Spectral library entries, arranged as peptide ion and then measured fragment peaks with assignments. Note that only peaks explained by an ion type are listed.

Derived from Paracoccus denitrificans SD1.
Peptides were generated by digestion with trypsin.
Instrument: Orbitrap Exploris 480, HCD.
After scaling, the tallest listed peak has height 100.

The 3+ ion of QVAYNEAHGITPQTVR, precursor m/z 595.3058
[136.08,82] "imm(Y)"
[175.12,33] "y1+"
[200.14,52] "a2+"
[210.12,21] "b2-H2O+"
[228.13,16] "b2+"
[300.68,19] "y5++"
[448.21,17] "b8-H2O++"
[476.72,26] "b9-H2O++"
[504.78,58] "y9++"
[533.26,11] "b10-H2O++"
[540.30,15] "y10++"
[589.30,65] "precursor-H2O+++"
[589.64,78] "precursor-NH3+++"
[600.35,69] "y5+"
[661.84,47] "y12++"
[687.31,19] "b6-H2O+"
[701.39,53] "y6+"
[743.38,38] "y13++"
[758.34,24] "b7-H2O+"
[778.89,92] "y14++"
[814.48,20] "y7+"
[871.50,100] "y8+"
[1008.56,44] "y9+"
ID confidence: almost certain, 99%

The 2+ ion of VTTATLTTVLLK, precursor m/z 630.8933
[129.10,58] "y1-H2O+"
[130.09,19] "y1-NH3+"
[147.11,37] "y1+"
[173.09,22] "internal-TA"
[173.13,100] "a2+"
[183.11,40] "b2-H2O+"
[201.12,88] "b2+"
[215.14,10] "internal-TL"
[260.20,10] "y2+"
[284.16,50] "b3-H2O+"
[355.20,17] "b4-H2O+"
[373.28,26] "y3+"
[435.79,20] "y8-H2O++"
[521.83,53] "y10-H2O++"
[573.39,11] "y5+"
[674.45,41] "y6+"
[787.53,39] "y7+"
[888.58,71] "y8+"
[959.61,43] "y9+"
[1042.65,11] "y10-H2O+"
[1060.67,70] "y10+"
ID confidence: almost certain, 99%

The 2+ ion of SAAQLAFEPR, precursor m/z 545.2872
[84.05,12] "imm(E-H2O)"
[86.10,71] "imm(L/I)"
[101.07,23] "imm(Q)"
[115.09,27] "internal-AA-CO"
[120.08,16] "imm(F)"
[131.08,38] "a2+"
[143.08,39] "internal-AA"
[159.08,76] "b2+"
[175.12,19] "y1+"
[200.10,57] "internal-AQ"
[212.10,14] "b3-H2O+"
[230.11,26] "b3+"
[255.14,14] "y2-NH3+"
[272.17,74] "y2+"
[358.17,19] "b4+"
[401.21,10] "y3+"
[421.73,15] "y7-H2O++"
[548.28,36] "y4+"
[619.32,100] "y5+"
[732.40,78] "y6+"
[843.44,12] "y7-NH3+"
[860.46,26] "y7+"
[931.50,17] "y8+"
ID confidence: almost certain, 99%

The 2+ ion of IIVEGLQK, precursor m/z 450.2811
[72.08,13] "imm(V)"
[84.08,5] "imm(K-NH3)"
[86.10,100] "imm(L/I)"
[101.07,3] "imm(Q)"
[129.10,6] "y1-H2O+"
[130.09,2] "y1-NH3+"
[147.11,4] "y1+"
[185.16,4] "internal-IV-CO"
[199.18,51] "a2+"
[201.12,2] "internal-VE-CO"
[213.16,2] "internal-IV"
[227.18,15] "b2+"
[229.12,2] "internal-VE"
[257.16,3] "y2-H2O+"
[258.14,5] "y2-NH3+"
[275.17,8] "y2+"
[286.14,4] "internal-VEG"
[299.17,2] "internal-GLQ"
[371.23,3] "y3-NH3+"
[399.22,3] "internal-IVEG"
[445.28,8] "y4+"
[574.32,9] "y5+"
[673.39,40] "y6+"
[786.47,7] "y7+"
ID confidence: almost certain, 99%